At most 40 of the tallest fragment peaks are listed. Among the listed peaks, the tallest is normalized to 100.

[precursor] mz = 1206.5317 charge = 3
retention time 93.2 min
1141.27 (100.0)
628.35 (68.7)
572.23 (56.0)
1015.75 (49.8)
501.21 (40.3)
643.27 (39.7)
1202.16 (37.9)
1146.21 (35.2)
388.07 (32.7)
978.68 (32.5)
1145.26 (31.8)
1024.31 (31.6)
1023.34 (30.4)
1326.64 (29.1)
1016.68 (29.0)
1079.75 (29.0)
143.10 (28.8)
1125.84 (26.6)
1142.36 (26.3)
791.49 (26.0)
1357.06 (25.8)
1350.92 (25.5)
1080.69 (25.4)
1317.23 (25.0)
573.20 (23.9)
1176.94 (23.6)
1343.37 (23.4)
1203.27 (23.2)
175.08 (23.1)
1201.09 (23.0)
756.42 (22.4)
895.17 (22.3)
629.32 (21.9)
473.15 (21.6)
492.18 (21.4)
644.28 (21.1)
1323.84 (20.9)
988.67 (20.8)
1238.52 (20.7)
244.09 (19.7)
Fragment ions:
492.18	y4
1023.34	y19++
1079.75	y20++ +L
1145.26	y21++ +M
978.68	y18-H2O++
143.10	a2
Top hit: GIINEDDDNDDIMLAADHDLGDDENSVDVTMLK
Estimated probability: 60%
Observed mass: 3616.573 Da

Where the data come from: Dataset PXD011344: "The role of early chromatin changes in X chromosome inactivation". The sample under study is from Mus musculus. Conditions of this sample: strain: TX1072 female embryonic stem cell line or derived clone; material: embryonic stem cell nuclear extract; extract: anti-FLAG immunoprecipitation, on-bead digest. Proteins were proteolysed with trypsin. The peptide ions were fragmented by HCD; the mass spectrometer was Orbitrap Fusion. Fragments were measured at unit resolution, so match them within 0.5 m/z.